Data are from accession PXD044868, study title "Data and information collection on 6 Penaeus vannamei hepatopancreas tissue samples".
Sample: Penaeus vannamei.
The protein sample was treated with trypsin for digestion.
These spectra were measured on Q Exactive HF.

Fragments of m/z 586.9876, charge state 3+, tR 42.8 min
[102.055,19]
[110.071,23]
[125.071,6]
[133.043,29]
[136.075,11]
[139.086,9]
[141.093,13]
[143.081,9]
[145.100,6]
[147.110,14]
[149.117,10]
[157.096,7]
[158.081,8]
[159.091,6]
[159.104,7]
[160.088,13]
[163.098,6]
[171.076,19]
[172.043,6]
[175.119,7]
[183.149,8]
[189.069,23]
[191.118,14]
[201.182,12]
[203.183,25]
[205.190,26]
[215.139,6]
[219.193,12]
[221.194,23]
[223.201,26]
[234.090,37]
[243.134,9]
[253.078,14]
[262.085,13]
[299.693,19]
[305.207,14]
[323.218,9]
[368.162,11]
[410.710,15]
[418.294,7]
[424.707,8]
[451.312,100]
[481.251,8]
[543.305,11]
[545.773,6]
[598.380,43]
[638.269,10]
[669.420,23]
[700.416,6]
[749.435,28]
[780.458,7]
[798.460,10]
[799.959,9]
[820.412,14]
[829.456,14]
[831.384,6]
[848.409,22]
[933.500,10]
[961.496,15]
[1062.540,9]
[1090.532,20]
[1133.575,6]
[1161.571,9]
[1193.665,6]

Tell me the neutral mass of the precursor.
1757.941 Da, the result of (m/z minus 1.00728) times 3.

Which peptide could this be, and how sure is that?
C[Carbamidomethyl]TGYRPILEAFK[iTRAQ8plex] - confident, 99%

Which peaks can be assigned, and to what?
451.31 [y1]; 598.38 [y2]; 299.69 [y2++]; 669.42 [y3]; 798.46 [y4]; 749.44 [y10++]; 799.96 [y11++]; 262.09 [b2]; 638.27 [b5]; 368.16 [b6++]; 848.41 [b7]; 424.71 [b7++]; 961.50 [b8]; 481.25 [b8++]; 1090.53 [b9]; 545.77 [b9++]; 1161.57 [b10]; 780.46 [y4-H2O]; 831.38 [b7-NH3]; 133.04 [a1]; 234.09 [a2]; 820.41 [a7]; 933.50 [a8]; 1062.54 [a9]; 1133.58 [a10]; 215.14 [LE-CO internal]; 243.13 [LE internal]; 102.06 [imm(E)]; 136.08 [imm(Y)]